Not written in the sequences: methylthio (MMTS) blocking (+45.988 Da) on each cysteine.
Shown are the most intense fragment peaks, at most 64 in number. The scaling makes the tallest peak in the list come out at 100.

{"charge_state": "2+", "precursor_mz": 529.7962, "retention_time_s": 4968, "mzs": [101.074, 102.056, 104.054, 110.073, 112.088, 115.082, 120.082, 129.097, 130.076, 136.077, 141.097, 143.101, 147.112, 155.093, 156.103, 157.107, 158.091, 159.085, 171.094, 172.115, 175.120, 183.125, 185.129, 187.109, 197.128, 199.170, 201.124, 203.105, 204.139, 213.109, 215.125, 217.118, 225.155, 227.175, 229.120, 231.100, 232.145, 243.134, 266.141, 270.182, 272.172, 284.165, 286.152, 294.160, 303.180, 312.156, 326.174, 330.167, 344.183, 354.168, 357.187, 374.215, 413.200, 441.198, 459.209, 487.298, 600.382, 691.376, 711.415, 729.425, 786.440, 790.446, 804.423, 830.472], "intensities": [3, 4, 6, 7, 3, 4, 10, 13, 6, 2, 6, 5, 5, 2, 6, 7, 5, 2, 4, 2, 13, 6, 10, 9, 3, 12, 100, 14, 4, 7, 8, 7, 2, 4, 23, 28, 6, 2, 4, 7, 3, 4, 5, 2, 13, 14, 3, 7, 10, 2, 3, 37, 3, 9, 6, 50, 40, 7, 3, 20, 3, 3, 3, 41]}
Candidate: DITELIAAGR [near certain]
Elemental formula: C45H79N13O16; Monoisotopic mass: 1057.5768 Da; Precursor error: +1.0 ppm; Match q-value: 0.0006; Measured neutral mass: 1057.578 Da
Assigned peaks:
- 102.056: imm(E)
- 112.088: imm(R-NH3)
- 157.107: y1-H2O
- 158.091: y1-NH3
- 175.120: y1
- 185.129: internal IA
- 201.124: a2
- 227.175: internal LI
- 229.120: b2
- 231.100: internal TE
- 232.145: y2
- 243.134: internal EL
- 286.152: y3-NH3
- 303.180: y3
- 312.156: b3-H2O
- 326.174: internal ITE-H2O
- 330.167: b3
- 344.183: internal ITE
- 357.187: y4-NH3
- 374.215: y4
- 441.198: b4-H2O
- 459.209: b4
- 487.298: y5
- 600.382: y6
- 711.415: y7-H2O
- 729.425: y7
- 830.472: y8

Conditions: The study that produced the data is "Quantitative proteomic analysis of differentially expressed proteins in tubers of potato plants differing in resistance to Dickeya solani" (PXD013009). The analysed material came from Solanum tuberosum. The digestion used trypsin. Spectra from Q Exactive.